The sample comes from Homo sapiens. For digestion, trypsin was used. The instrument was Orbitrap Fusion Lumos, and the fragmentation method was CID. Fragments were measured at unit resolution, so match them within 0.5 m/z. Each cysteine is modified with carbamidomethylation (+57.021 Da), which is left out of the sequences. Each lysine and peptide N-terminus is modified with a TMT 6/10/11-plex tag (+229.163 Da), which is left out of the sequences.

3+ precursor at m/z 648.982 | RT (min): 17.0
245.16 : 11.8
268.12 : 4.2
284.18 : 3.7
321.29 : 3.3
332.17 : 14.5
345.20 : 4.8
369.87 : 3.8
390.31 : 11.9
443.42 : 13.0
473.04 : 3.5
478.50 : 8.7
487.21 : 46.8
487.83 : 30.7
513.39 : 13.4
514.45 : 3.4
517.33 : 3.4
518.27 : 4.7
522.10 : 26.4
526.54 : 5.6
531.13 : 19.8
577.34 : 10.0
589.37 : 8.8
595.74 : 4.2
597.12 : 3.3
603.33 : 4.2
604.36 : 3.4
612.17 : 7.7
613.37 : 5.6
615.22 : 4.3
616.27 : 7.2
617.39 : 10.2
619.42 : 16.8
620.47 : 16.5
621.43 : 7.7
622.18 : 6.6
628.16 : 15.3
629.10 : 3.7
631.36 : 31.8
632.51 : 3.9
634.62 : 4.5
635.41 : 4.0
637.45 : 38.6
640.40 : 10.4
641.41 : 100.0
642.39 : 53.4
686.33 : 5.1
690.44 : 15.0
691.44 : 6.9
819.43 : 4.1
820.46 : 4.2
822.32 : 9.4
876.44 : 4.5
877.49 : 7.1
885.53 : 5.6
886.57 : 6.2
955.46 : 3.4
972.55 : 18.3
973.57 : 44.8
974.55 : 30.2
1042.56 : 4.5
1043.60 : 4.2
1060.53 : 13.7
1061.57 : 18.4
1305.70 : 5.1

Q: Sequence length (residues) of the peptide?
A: It contains 17 residues.

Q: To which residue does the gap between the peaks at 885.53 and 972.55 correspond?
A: They sit 87.02 apart, and that matches serine (S) (residue mass 87.03).

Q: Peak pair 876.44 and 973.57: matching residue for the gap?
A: The peaks are 97.13 apart, matching proline (P) with residue mass 97.05.

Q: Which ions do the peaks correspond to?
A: 345.20 (b1); 390.31 (y4); 443.42 (b6++); 478.50 (y10-H2O++); 487.21 (y10++); 513.39 (b3); 514.45 (b3 M+1); 518.27 (y5); 531.13 (y11++); 619.42 (y6); 628.16 (b10++); 641.41 (b4); 642.39 (b4 M+1); 690.44 (y7); 691.44 (y7 M+1); 819.43 (y8); 822.32 (b14++); 876.44 (y9); 885.53 (b6); 972.55 (b7); 973.57 (y10); 974.55 (y10 M+1); 1042.56 (y11-H2O); 1060.53 (y11)

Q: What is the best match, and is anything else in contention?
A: DPAQPM[Oxidation]SPGEATQSGAR
Confidence: almost certain

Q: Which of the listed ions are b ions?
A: b1, b3, b4, b6, b7, b10 and b14.

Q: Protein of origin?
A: Myb-binding protein 1A (MYBBP1A, Q9BQG0), residues 5 to 21.

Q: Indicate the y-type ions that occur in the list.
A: y4, y5, y6, y7, y8, y9, y10 and y11.

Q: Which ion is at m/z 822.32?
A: The identity of the m/z 822.32 peak is b14++: the first 14 residues (DPAQPMSPGEATQS), charge 2+.